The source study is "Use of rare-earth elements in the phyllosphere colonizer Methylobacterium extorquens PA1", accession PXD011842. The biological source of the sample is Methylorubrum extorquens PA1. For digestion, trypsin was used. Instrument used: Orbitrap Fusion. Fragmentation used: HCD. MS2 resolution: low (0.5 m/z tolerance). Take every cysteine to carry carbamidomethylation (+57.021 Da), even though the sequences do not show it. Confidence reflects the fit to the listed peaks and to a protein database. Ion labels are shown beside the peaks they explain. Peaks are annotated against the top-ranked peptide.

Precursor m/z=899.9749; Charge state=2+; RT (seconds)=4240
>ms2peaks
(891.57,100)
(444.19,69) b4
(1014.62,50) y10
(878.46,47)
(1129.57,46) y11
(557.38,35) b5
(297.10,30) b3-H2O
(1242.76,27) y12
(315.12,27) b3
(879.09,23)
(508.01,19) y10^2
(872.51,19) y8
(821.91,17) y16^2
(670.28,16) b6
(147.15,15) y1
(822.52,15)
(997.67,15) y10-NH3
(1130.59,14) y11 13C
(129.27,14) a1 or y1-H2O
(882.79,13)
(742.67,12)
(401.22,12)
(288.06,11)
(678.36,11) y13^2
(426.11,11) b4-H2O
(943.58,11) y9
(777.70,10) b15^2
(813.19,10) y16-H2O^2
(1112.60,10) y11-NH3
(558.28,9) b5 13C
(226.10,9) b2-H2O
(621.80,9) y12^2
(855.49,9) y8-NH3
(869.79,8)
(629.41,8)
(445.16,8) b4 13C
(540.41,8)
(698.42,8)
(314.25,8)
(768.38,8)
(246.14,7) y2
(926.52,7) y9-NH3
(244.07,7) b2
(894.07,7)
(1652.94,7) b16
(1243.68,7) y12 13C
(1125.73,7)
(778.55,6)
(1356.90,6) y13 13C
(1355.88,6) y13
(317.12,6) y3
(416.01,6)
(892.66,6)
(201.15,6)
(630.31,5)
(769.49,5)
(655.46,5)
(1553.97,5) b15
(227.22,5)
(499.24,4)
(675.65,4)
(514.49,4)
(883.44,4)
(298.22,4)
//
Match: [Carbamyl]-LSAELLDAANNRGNAVK, probability 0.75
Precursor neutral mass: 1797.935 Da